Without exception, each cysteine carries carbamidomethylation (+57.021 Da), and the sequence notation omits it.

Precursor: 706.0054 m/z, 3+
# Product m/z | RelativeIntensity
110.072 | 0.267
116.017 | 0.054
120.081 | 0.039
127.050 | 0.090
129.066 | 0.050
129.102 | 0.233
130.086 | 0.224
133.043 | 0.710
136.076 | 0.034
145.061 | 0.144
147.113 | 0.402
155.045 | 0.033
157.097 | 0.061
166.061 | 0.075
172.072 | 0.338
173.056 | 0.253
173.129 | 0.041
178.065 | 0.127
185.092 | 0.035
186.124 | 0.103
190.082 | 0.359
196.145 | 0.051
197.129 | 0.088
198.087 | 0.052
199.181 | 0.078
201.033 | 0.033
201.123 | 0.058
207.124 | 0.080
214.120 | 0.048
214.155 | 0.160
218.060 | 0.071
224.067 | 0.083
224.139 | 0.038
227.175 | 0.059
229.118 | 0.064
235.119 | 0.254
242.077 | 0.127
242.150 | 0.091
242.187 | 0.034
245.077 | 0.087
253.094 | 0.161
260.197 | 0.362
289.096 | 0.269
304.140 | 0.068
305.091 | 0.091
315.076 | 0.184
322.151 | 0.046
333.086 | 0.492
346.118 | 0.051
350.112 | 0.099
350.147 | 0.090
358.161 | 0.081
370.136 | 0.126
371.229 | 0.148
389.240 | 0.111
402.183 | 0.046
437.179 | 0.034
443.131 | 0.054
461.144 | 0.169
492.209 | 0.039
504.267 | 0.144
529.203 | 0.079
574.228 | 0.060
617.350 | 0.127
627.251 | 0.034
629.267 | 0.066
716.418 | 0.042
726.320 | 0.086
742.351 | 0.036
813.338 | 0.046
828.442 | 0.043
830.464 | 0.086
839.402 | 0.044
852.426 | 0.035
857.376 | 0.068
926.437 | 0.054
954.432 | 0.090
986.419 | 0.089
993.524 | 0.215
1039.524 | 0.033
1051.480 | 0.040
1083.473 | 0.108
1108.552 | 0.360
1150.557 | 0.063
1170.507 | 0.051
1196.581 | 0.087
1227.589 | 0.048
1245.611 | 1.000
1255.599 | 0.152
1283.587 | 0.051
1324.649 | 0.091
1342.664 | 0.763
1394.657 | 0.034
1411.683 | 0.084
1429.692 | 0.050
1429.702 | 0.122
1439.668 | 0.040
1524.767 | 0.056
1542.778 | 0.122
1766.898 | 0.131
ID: N(+0.98)GCQILSPHDYNVLDEIK, 95%
Cleavages seen: 16 of 17 | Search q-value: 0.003 | Observed mass: 2114.994 Da
Fragment assignments: 1245.61 y10, 1342.66 y11, 133.04 immonium C(cam), 333.09 b3, 147.11 y1, 260.20 y2, 1108.55 y9, 289.10 internal CQ, 110.07 immonium H, 235.12 internal PH, 173.06 b2, 129.10 y1-H2O, 130.09 y1-NH3, 993.52 y8, 315.08 b3-H2O, 461.14 b4, 253.09 internal HD, 214.16 internal QI-CO, 371.23 y3-H2O, 145.06 a2, 504.27 y4, 1766.90 y15-NH3, 617.35 y5, 1542.78 y13, 389.24 y3, 186.12 internal NV-CO, 1324.65 y11-H2O, 305.09 a3, 242.15 internal QI, 350.15 internal PHD, 245.08 internal DE, 726.32 internal PHDYNV, 830.46 y7, 1411.68 y12-H2O, 358.16 internal LDE, 207.12 internal PH-CO, 199.18 internal IL-CO, 218.06 internal GC, 304.14 internal SPH-H2O, 229.12 internal LD, 157.10 internal SP-CO, 574.23 b5, 227.18 internal IL, 201.12 internal LS, 1524.77 y13-H2O, 443.13 b4-H2O, 346.12 internal GCQ, 1429.69 y12, 214.12 internal NV, 322.15 internal SPH, 402.18 internal CQI, 828.44 y14++, 716.42 y6, 173.13 internal LS-CO, 492.21 internal DYNV, 185.09 internal SP, 242.19 y2-H2O, 627.25 internal PHDYN, 437.18 internal SPHD, 136.08 immonium Y, 155.05 b2-H2O

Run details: The study covers Spodoptera frugiperda and Trichoplusia ni. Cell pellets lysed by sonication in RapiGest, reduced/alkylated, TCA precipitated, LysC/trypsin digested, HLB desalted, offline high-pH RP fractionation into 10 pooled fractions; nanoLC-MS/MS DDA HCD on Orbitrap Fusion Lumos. Sample details: strain: Sf21; material: cells; extract: tryptic peptides, high pH reversed-phase prefractionated; method: MaxQuant Andromeda peak list, HCD FTMS. The digest was prepared with trypsin. Fragment peaks have been charge-reduced to 1+ wherever their charge could be determined.